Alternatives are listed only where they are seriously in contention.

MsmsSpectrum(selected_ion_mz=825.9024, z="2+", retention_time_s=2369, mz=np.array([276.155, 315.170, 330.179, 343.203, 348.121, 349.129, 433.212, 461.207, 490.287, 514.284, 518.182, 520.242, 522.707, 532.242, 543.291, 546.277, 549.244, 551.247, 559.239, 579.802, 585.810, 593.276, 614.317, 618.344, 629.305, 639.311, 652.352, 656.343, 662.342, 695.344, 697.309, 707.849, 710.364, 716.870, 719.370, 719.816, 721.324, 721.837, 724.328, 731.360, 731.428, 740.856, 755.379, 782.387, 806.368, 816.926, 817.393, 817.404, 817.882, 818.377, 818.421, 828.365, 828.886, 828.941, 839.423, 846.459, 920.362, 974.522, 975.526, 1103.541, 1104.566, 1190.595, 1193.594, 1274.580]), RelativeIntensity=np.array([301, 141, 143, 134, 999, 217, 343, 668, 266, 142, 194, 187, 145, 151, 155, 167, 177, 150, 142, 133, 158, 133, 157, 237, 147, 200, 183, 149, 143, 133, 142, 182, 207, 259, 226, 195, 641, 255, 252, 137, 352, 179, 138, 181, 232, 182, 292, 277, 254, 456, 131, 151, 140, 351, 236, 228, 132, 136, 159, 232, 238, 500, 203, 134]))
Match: SMEISEENLQTIEK
Est. probability: 99%
Other possibilities: none
Modified residues: none | Elemental formula: C68H115N17O28S | Monoisotopic mass: 1649.7818 Da | Precursor mass error: +5.1 ppm | Backbone bonds with an ion: 10 of 13 | Observed mass: 1649.790 Da | Residues the ladder does not order: E7-N8, T11-I12, E13-K14
Fragment matches: y2 276.16, b3 348.12, a4 433.21, b4 461.21, y4 490.29, y5 618.34, y11++ 652.35, y12-H2O++ 707.85, y12++ 716.87, y6 731.43, y13++ 782.39, precursor-NH3++ 817.39, b8 920.36, y8 974.52, y8 iso1 975.53, y9 1103.54, y10 1190.60

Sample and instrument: Material from Phocaeicola dorei CL02T00C15 was analysed. Conditions of this sample: strain: CL02T00C15; medium: SAB+ broth. Digestion protease: trypsin. Data were collected on timsTOF Pro.